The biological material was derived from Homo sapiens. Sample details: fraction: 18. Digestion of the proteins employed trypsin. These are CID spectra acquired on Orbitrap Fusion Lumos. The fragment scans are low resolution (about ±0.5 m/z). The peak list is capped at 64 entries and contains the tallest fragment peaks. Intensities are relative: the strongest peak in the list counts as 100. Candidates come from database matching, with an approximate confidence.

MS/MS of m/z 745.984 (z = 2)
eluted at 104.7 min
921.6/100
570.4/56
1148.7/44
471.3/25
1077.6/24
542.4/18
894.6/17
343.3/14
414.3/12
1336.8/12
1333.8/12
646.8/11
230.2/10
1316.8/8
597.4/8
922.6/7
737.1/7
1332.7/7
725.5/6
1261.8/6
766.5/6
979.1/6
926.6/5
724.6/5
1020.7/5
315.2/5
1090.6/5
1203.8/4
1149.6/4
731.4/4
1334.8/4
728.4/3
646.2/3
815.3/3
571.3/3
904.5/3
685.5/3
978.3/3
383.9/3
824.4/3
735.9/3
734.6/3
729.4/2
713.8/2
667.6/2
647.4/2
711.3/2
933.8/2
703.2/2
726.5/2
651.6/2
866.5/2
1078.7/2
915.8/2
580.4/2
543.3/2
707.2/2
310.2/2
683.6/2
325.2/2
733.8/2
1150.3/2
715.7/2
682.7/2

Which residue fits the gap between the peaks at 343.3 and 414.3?
The interval measures 71.0 and matches alanine (A), residue mass 71.0.

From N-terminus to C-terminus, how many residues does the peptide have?
Its length is 12 residues.

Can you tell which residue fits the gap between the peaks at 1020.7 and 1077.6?
A residue mass of 57.0, that of glycine (G), matches the observed gap of 56.9.

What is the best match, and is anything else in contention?
(tmt)-IAGVPVQPVLIR
Certainty: confident

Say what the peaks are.
mz,ion
315.2,a1
343.3,b1
414.3,b2
471.3,b3
542.4,a4
570.4,b4
571.3,b4 isotope
580.4,y5-NH3
597.4,y5
667.6,b5
725.5,y6
726.5,y6 isotope
737.1,prec-H2O²⁺
766.5,b6
866.5,a7
894.6,b7
904.5,y8-NH3
921.6,y8
922.6,y8 isotope
1020.7,y9
1077.6,y10
1078.7,y10 isotope
1090.6,b9
1148.7,y11
1149.6,y11 isotope
1203.8,b10
1316.8,b11

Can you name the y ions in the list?
y5, y6, y8, y9, y10 and y11.

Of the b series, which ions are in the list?
b1, b2, b3, b4, b5, b6, b7, b9, b10 and b11.

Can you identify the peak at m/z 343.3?
The ion b1 gives the peak at m/z 343.3; it corresponds to the first residue (I), charge 1+.